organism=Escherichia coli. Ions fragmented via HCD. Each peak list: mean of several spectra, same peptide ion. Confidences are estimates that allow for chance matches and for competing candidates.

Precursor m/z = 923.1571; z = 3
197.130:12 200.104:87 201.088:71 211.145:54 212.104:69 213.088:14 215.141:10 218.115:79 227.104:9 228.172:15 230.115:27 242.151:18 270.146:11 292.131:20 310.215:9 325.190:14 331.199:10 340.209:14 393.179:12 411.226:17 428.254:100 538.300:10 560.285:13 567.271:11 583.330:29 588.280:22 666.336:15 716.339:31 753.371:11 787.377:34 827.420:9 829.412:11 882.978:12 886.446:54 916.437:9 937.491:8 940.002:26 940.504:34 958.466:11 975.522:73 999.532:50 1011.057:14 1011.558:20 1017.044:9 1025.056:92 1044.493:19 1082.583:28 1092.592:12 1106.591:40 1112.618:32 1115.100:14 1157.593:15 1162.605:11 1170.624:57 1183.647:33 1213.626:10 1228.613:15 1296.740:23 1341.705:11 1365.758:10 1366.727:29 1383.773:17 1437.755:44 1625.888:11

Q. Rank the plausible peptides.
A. {"TSVYHQAVILALSPFHNAVYQPLQA": "99%"}

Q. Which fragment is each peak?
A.
y2	218.115
y3	331.199
y4	428.254
b5	588.280
b6	716.339
b7	787.377
b8	886.446
b9	999.532
b10	1112.618
b11	1183.647
b12	1296.740
b13	1383.773
b16++	882.978
b17++	940.002
b18++	975.522
b19++	1025.056
b20++	1106.591
b21++	1170.624
y2-H2O	200.104
y2-NH3	201.088
y4-NH3	411.226
b3-H2O	270.146
b11-H2O++	583.330
b13-H2O	1365.758
a5	560.285
int. PL	211.145
int. LQ	242.151
int. YQ	292.131
int. PFHNA	567.271
int. PFHNAV	666.336
b17++ iso1	940.504